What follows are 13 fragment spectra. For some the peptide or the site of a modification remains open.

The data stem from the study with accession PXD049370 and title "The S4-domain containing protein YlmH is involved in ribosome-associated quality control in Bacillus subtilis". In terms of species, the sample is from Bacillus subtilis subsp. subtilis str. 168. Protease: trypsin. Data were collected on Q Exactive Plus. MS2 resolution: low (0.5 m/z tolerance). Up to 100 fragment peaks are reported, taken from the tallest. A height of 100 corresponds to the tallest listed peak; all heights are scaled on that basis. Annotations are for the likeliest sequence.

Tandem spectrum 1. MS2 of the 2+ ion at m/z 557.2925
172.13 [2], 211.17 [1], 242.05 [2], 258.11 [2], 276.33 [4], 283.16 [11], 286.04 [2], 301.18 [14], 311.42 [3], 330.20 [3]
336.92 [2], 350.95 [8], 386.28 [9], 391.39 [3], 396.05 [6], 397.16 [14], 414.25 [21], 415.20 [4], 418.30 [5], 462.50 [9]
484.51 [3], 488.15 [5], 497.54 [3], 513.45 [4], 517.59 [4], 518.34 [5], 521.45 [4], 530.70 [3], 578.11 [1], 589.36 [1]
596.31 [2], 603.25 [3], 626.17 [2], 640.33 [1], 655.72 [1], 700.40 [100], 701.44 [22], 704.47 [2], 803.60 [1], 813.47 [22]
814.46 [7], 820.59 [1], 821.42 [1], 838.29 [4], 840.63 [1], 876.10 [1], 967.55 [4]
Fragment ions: y2 276.33, b3-H2O 283.16, b3 301.18, y6++ 350.95, a4 386.28, b4-NH3 397.16, b4 414.25, b4 13C 415.20, y8-H2O++ 462.50, y5 603.25, y6 700.40, y6 13C 701.44, y7 813.47, y7 13C 814.46, b9 967.55
Peptide: N(deam)GQLPDLVEK (uncertain, 55%); or NGQ(deam)LPDLVEK (uncertain, 40%)
Localization is not certain.

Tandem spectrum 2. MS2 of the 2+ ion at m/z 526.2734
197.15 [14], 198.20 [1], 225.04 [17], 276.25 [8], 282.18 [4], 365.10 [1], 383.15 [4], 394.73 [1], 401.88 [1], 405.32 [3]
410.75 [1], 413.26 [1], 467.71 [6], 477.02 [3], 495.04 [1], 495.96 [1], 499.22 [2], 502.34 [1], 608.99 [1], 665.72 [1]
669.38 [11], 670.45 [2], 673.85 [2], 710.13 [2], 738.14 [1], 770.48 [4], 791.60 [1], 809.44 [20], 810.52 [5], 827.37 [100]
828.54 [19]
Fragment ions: a2 197.15, b2 225.04, y2 276.25, b3 282.18, b4 383.15, y3 405.32, y5 669.38, y5 13C 670.45, y6 770.48, y7-H2O 809.44, y7 827.37, y7 13C 828.54
Peptide: (+26)-VVGTYTETR (uncertain, 55%)

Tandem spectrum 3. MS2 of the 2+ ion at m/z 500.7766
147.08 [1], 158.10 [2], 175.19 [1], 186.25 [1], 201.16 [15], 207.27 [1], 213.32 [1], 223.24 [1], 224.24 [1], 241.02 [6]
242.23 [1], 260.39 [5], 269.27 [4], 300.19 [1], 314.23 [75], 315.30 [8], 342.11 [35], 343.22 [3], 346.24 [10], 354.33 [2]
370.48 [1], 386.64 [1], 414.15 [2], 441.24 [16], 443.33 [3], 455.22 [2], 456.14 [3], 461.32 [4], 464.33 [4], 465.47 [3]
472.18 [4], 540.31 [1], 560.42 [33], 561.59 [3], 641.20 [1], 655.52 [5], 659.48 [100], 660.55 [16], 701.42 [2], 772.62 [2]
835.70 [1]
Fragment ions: a1 201.16, a2 314.23, b2 342.11, y4 346.24, b3 441.24, y5-H2O 443.33, y5 461.32, y6 560.42, y6 13C 561.59, b5 655.52, y7 659.48, y7 13C 660.55
Peptide: (ac)-WLVVDAAGK (probable, 90%)
Mods: acetylation on the N-terminus; Precursor mass error: -0.3 ppm; Matched intensity: 82%; Cleavages seen: 4 of 8; Order not shown by the fragments: W1-L2, A6-K9

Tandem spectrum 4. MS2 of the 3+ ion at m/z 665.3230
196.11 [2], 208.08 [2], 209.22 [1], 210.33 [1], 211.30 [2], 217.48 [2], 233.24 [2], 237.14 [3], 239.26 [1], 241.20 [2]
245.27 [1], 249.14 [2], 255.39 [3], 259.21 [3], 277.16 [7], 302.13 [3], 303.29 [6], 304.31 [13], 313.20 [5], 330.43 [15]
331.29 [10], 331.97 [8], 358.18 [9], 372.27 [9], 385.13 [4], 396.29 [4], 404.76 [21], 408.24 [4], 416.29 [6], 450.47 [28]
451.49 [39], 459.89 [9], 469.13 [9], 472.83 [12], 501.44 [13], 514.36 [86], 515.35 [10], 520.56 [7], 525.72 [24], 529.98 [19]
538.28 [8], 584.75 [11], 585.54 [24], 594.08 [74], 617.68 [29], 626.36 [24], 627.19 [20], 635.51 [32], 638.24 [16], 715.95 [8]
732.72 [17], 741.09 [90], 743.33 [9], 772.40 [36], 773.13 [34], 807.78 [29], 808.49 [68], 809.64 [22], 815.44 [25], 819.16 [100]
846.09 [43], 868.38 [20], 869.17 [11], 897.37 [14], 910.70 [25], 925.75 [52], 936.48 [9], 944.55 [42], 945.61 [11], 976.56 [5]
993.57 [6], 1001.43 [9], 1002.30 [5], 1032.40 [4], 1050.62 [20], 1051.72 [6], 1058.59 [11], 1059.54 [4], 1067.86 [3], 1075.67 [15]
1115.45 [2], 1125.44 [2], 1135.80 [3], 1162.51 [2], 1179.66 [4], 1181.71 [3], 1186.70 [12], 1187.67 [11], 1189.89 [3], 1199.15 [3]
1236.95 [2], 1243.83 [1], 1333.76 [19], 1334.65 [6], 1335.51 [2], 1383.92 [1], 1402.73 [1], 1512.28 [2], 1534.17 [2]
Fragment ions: b4 259.21, y2 304.31, b5 358.18, y6++ 404.76, b9++ 408.24, y3 451.49, b10++ 472.83, b11++ 501.44, b6 514.36, b6 13C 515.35, y9++ 525.72, b12++ 529.98, b13++ 594.08, y17+++ 617.68, b15++ 715.95, y13++ 741.09, b16++ 772.40, y6 808.49, y6 13C 809.64, b9 815.44, y14++ 819.16, b17++ 846.09, y15++ 868.38, y16++ 897.37, b18++ 910.70, y17++ 925.75, y7 936.48, b10 944.55, b10 13C 945.61, y8-NH3 976.56, y8 993.57, b11 1001.43, b11 13C 1002.30, y9 1050.62, y9 13C 1051.72, b12 1058.59, b12 13C 1059.54, y10 1179.66, b13 1186.70, b13 13C 1187.67, b14 1333.76, b14 13C 1334.65
Peptide: SGGGVRPGFEGGQM(ox)PLFQ(deam)R (probable, 95%)
Mods: oxidation on M14 and deamidation on Q18; Precursor mass error: -0.2 ppm; Matched intensity: 70%; Cleavages seen: 15 of 18; Order not shown by the fragments: S1-G2, P7-F9

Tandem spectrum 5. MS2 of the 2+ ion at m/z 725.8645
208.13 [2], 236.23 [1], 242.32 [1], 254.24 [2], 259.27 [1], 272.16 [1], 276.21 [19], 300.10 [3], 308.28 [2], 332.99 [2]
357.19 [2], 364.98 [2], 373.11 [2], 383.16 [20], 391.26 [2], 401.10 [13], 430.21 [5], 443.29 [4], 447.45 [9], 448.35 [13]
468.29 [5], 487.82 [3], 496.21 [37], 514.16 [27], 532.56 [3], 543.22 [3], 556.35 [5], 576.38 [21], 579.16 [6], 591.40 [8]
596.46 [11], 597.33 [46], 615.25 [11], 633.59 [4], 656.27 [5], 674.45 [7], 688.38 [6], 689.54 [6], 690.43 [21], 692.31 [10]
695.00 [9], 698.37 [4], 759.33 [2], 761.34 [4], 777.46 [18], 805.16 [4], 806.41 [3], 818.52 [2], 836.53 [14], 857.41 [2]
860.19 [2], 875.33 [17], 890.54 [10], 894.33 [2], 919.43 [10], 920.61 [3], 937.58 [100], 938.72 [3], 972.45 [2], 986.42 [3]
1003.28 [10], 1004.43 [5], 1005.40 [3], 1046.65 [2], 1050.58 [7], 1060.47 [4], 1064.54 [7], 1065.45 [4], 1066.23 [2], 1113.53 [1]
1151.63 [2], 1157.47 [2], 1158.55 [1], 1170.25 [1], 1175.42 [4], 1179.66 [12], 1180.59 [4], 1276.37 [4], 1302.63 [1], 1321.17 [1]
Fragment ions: y2 276.21, b3 300.10, b4-H2O 383.16, y3 391.26, b4 401.10, y4-H2O 430.21, y4 448.35, b5-H2O 496.21, b5 514.16, y5 or y10++ 576.38, b6-H2O 597.33, b6 615.25, y7-H2O 818.52, y7 836.53, b8-H2O 857.41, b8 875.33, y8-H2O 919.43, y8-H2O 13C 920.61, y8 937.58, y8 13C 938.72, b9-NH3 986.42, b9 1003.28, b9 13C 1004.43, y9 1050.58, b10 1060.47, b11 1175.42
Peptide: (+26)-TGDTITIFQGDTR (probable, 90%)
Mods: an acetaldehyde adduct on the N-terminus; Precursor mass error: +3.1 ppm; Matched intensity: 62%; Cleavages seen: 8 of 12; Order not shown by the fragments: T1-D3, I7-F8, T12-R13

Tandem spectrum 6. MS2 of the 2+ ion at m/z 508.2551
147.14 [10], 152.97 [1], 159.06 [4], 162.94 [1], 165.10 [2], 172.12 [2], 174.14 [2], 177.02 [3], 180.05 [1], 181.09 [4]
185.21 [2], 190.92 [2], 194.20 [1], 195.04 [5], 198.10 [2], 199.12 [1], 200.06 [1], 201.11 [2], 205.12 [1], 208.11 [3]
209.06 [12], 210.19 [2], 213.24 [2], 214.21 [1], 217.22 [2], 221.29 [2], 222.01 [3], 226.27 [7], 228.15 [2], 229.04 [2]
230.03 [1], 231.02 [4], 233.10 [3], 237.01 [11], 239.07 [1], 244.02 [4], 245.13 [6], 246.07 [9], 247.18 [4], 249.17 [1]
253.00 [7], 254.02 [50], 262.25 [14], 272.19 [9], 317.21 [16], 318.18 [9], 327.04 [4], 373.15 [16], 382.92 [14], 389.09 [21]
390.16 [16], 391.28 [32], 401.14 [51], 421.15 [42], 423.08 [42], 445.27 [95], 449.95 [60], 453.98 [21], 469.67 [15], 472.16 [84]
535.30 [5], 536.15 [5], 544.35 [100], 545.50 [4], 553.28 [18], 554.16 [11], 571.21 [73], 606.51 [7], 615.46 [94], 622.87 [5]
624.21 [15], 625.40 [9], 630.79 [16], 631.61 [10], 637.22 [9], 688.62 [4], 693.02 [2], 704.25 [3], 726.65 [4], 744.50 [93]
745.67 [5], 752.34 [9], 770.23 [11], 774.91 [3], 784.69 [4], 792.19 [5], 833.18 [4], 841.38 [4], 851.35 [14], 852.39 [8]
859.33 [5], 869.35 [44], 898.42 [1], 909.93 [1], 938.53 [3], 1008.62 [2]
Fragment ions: y1 147.14, y2-H2O 228.15, a2 244.02, y2 246.07, b2-H2O 254.02, b2 272.19, y3 317.21, a3 373.15, b3 401.14, y4 445.27, b4 472.16, y5 544.35, y5 13C 545.50, b5-H2O 553.28, b5 571.21, y6 615.46, y7 744.50, y7 13C 745.67, b7-H2O 752.34, b7 770.23, b8-H2O 851.35, b8 869.35
Peptide: (ac)-NDEAVQAVK (probable, 90%)
Mods: acetylation on the N-terminus; Precursor mass error: -2.5 ppm; Matched intensity: 60%; Cleavages seen: 7 of 8; Order not shown by the fragments: N1-D2

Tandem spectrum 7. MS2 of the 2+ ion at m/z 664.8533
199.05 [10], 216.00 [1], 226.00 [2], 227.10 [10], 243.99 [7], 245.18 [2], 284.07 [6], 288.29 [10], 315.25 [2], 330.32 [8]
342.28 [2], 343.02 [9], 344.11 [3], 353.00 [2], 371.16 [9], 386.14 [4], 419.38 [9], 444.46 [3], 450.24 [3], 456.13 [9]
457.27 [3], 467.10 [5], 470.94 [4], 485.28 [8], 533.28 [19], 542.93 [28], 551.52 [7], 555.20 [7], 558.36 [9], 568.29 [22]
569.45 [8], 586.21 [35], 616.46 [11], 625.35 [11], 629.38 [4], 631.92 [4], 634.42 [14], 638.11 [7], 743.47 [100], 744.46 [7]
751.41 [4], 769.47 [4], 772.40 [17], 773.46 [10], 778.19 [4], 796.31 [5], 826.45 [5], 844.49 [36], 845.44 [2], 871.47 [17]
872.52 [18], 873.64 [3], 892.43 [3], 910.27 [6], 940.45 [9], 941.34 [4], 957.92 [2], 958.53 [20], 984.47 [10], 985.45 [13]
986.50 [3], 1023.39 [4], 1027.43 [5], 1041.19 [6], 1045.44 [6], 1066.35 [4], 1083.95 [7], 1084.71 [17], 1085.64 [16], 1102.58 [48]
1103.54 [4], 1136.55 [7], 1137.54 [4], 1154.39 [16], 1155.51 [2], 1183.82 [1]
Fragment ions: a2 199.05, b2 227.10, b3 284.07, y2 288.29, b4 371.16, y3 419.38, b5 485.28, y4 533.28, y10-H2O++ 542.93, b6-H2O 568.29, b6-H2O 13C 569.45, b6 586.21, y5-NH3 629.38, y6 743.47, y6 13C 744.46, b8 796.31, y7-H2O 826.45, y7 844.49, y7 13C 845.44, b9-H2O 892.43, y8-H2O 940.45, y8-H2O 13C 941.34, y8 958.53, y10 1102.58, y10 13C 1103.54, b11-H2O 1136.55
Peptide: (+26)-SLGSNTPINMIR (probable, 85%)
Mods: an acetaldehyde adduct on the N-terminus; Precursor mass error: +0.2 ppm; Matched intensity: 56%; Cleavages seen: 8 of 11; Order not shown by the fragments: S1-L2, P7-I8, I11-R12

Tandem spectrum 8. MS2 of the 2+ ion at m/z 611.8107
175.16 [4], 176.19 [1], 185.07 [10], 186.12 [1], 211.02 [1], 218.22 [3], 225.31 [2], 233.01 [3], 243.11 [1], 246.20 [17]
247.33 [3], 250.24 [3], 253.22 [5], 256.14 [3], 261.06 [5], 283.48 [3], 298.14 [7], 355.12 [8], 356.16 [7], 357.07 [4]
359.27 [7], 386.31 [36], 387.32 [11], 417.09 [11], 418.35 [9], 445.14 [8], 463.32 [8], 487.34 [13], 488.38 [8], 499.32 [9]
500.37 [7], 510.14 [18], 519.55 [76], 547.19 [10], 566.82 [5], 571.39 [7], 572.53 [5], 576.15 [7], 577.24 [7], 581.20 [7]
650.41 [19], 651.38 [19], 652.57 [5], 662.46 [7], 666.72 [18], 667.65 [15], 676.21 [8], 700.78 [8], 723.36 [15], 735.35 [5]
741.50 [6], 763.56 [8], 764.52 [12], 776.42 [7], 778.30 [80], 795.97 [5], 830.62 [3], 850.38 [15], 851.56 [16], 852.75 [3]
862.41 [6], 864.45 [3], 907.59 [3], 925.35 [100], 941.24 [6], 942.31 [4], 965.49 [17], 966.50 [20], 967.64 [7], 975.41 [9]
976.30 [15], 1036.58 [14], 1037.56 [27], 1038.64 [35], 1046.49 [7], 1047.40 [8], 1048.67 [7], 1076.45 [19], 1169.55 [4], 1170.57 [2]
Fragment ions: b2 185.07, y2 218.22, b3 298.14, y4 418.35, b4 445.14, y8++ 463.32, y9++ 519.55, y5 547.19, a5 577.24, b6 676.21, y7 778.30, y8 925.35, y9 1038.64, b10 1076.45
Peptide: ALLFC(cam)AQ(deam)EAAK (secure, 99%)
Mods: carbamidomethylation on C5 and deamidation on Q7; Precursor mass error: +0.4 ppm; Matched intensity: 40%; Cleavages seen: 7 of 10; Order not shown by the fragments: A1-L2, C5-A6, E8-A9

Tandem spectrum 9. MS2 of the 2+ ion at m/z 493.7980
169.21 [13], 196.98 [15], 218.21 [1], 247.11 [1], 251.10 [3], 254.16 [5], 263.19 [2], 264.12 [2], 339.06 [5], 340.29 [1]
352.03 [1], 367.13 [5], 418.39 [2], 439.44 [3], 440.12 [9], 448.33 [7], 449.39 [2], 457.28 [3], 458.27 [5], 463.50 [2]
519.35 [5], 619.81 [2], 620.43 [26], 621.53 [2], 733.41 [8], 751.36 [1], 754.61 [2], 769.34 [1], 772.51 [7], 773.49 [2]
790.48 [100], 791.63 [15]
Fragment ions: a2 169.21, b2 196.98, y2 218.21, b3 254.16, y4 418.39, y5 519.35, y6 620.43, y6 13C 621.53, y7 733.41, y8-H2O 772.51, y8 790.48, y8 13C 791.63
Peptide: (+26)-AVGLTTTVAK (outside chance, 30%)

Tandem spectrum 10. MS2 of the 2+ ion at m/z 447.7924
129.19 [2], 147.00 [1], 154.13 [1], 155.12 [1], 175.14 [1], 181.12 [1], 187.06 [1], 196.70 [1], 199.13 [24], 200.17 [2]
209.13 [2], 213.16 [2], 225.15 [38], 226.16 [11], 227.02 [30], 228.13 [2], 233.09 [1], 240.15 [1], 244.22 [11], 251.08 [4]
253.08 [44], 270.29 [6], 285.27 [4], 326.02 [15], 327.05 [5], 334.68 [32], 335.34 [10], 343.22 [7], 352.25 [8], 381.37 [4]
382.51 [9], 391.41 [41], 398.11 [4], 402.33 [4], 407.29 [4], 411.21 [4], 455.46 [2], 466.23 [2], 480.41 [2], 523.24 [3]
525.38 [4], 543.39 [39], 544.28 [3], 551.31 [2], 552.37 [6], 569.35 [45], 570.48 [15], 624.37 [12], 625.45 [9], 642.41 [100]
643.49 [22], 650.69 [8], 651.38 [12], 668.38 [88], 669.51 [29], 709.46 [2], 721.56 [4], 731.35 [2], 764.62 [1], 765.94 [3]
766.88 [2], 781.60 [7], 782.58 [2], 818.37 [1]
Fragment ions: none
Peptide: none found

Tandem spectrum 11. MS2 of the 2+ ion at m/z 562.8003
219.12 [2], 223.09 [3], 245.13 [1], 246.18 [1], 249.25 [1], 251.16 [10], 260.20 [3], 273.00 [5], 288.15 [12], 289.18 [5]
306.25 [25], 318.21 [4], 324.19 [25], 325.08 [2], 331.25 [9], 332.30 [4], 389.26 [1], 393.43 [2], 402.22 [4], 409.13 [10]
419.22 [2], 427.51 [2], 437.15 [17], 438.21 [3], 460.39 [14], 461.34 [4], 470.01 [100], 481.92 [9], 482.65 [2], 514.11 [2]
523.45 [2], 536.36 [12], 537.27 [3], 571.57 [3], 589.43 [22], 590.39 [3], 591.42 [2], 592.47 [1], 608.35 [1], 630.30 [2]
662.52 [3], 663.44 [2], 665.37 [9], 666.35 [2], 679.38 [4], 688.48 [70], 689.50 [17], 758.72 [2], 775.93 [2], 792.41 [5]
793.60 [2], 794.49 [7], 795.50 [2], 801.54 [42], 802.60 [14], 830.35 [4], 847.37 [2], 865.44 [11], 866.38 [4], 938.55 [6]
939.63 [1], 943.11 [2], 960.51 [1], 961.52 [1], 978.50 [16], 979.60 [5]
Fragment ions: y2 260.20, b3-H2O 306.25, b3 324.19, y3 331.25, b4-H2O 419.22, b4 437.15, b4 13C 438.21, y4 460.39, y4 13C 461.34, y8++ 470.01, b5 536.36, b5 13C 537.27, y5 589.43, y5 13C 590.39, b6 665.37, b6 13C 666.35, y6 688.48, y6 13C 689.50, b7 794.49, b7 13C 795.50, y7 801.54, y7 13C 802.60, b8 865.44, b8 13C 866.38, y8 938.55, y8 13C 939.63, b9 978.50, b9 13C 979.60
Peptide: GEHLVEEALK (secure, 99%)
Mods: none; Precursor mass error: -1.1 ppm; Matched intensity: 78%; Cleavages seen: 8 of 9; Cleavage: one end was not made by the enzyme; Order not shown by the fragments: G1-E2

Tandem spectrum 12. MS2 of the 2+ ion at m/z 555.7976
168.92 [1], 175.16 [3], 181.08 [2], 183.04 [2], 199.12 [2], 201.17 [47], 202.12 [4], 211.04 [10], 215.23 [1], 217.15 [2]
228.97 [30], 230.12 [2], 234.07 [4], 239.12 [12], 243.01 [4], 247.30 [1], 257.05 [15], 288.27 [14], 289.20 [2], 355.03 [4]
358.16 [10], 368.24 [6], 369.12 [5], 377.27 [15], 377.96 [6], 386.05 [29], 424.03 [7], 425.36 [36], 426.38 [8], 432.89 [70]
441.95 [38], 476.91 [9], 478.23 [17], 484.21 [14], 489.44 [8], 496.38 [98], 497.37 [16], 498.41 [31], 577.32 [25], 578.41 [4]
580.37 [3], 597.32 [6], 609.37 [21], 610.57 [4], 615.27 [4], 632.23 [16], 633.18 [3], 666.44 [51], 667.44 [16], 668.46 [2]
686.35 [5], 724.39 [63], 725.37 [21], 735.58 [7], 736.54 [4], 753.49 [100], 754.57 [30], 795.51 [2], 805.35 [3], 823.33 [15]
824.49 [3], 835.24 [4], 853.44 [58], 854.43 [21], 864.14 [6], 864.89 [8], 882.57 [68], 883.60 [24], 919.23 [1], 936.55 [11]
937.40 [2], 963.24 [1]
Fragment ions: y1 175.16, a2 201.17, b2-H2O 211.04, y2 288.27, b3 358.16, y7++ 377.27, y3 425.36, y3 13C 426.38, y8++ 441.95, b5-H2O 484.21, y9-H2O++ 489.44, y4 496.38, y4 13C 497.37, y9++ 498.41, b6-H2O 597.32, y5 609.37, y5 13C 610.57, b6 615.27, y6 666.44, y6 13C 667.44, b7 686.35, y7 753.49, y7 13C 754.57, a8 795.51, b8-H2O 805.35, b8 823.33, b8 13C 824.49, y8 882.57, y8 13C 883.60, b9 936.55, b9 13C 937.40
Peptide: N(deam)IESGIAHIR (secure, 99%)
Mods: deamidation on N1; Precursor mass error: -2.0 ppm; Matched intensity: 60%; Cleavages seen: 9 of 9; Order not shown by the fragments: none

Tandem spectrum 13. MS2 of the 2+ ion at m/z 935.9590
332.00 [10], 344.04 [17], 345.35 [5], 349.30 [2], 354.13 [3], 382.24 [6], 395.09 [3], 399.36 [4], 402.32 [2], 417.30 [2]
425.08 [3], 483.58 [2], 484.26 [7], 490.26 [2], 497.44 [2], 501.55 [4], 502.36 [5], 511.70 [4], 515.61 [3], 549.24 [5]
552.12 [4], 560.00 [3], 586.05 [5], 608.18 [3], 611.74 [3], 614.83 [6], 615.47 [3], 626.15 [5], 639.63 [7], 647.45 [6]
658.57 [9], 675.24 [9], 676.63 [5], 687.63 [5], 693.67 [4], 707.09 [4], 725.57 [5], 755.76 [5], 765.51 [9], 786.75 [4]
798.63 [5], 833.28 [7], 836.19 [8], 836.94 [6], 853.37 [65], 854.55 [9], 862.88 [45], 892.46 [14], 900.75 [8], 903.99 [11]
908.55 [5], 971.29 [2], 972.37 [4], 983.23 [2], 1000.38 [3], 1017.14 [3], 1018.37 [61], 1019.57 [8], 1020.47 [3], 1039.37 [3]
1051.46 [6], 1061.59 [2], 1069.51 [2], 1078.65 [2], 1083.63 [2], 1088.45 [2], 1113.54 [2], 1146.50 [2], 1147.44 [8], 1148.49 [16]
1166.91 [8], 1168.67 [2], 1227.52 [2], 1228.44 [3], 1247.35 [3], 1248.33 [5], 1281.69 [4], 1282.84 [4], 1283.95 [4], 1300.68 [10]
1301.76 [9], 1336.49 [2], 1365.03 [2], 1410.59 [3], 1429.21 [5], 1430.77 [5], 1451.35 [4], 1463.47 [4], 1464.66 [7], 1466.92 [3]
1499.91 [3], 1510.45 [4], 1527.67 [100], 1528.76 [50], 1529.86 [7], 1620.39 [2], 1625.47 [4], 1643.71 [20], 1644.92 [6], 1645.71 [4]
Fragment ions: y3 344.04, b8 853.37, b8 13C 854.55, b16++ 862.88, y9-H2O 1000.38, y9 1018.37, y9 13C 1019.57, b10 1051.46, b11-H2O 1148.49, y11-H2O 1227.52, y11-NH3 1228.44, b12 1281.69, b12 13C 1282.84, b13-H2O 1410.59, b14 1527.67, b14 13C 1528.76, y15 1643.71
Peptide: VKPVSN(deam)VQPTDDM(ox)VPVE (probable, 95%)
Mods: deamidation on N6 and oxidation on M13; Precursor mass error: +0.2 ppm; Matched intensity: 52%; Cleavages seen: 6 of 16; Order not shown by the fragments: V1-K2, P3-Q8, P9-T10, M13-V14, P15-V16